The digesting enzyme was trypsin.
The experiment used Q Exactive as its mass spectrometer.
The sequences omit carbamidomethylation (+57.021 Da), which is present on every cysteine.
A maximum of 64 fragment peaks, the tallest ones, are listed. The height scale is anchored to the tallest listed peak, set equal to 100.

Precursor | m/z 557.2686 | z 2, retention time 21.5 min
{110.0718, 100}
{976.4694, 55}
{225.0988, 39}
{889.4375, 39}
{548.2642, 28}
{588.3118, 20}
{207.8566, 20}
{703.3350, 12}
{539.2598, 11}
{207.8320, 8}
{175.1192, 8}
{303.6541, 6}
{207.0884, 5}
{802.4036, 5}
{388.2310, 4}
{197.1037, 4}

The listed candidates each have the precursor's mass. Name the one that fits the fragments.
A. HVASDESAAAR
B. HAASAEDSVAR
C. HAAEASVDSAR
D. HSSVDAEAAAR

D - HSSVDAEAAAR.

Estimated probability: 99%
Peaks accounted for:
y1+	175.1192
y4+	388.2310
y6+	588.3118
y7+	703.3350
y8+	802.4036
y9+	889.4375
y10+	976.4694
b2+	225.0988
b2-H2O+	207.0884
a2+	197.1037
precursor-H2O++	548.2642
immonium H	110.0718